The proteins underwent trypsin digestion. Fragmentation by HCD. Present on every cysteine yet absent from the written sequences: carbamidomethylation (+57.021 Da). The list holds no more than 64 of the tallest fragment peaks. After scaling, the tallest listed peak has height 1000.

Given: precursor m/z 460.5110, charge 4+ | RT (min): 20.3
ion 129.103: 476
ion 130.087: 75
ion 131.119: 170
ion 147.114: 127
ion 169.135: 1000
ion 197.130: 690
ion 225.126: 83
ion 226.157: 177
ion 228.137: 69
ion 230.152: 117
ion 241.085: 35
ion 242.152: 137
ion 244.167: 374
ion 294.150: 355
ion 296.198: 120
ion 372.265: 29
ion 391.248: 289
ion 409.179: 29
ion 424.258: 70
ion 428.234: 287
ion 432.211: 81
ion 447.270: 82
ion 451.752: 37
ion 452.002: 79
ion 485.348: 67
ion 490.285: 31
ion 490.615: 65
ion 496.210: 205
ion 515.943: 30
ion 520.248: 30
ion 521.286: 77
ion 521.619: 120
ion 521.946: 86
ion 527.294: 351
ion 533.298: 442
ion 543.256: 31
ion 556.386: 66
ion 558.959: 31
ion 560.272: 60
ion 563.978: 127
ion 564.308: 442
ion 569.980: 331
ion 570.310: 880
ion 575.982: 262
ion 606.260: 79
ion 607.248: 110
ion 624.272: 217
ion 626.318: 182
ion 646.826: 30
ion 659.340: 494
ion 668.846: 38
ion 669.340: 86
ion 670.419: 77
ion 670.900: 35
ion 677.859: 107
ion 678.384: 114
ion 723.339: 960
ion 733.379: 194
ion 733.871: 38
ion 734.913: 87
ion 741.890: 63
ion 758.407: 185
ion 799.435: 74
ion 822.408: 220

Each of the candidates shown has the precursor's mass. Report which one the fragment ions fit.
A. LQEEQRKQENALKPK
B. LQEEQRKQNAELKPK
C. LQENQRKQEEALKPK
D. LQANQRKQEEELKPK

Best fit: A
Counting the matched b and y ions gives 13 for A, 11 for B, 11 for C and 8 for D.

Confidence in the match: 99%
Labelled peaks: 129.103 y1-18, 130.087 y1-17, 147.114 y1, 225.126 b2-17, 226.157 y2-18, 242.152 b2, 244.167 y2, 372.265 y3, 447.270 y11^3, 485.348 y4, 490.285 y12^3, 533.298 y13^3, 556.386 y5, 575.982 y14^3, 668.846 b11-18^2, 669.340 b11-17^2, 670.419 y6, 734.913 y12^2, 799.435 y13^2